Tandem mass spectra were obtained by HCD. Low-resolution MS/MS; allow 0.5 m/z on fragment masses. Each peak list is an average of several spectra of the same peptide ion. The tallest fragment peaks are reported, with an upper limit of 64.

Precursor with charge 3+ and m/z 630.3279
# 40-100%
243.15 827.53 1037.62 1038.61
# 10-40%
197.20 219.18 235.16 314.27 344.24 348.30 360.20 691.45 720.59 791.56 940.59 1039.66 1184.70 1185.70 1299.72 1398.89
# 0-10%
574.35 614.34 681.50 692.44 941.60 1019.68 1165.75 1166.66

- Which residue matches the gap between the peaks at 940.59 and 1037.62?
  Gap 97.03: proline (P), residue mass 97.05.

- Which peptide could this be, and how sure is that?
  LETFVDFPIHDLDLSK
Assignment confidence: 99%
Other candidates: none

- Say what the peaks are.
  * 1037.62 = y9+
* 1038.61 = y9+ iso1
* 243.15 = b2+
* 827.53 = y7+
* 1299.72 = y11+
* 1184.70 = y10+
* 940.59 = y8+
* 344.24 = b3+
* 314.27 = y8+++
* 1398.89 = y12+
* 1185.70 = y10+ iso1
* 941.60 = y8+ iso1
* 1019.68 = y9-H2O+

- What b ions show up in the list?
  b2 and b3.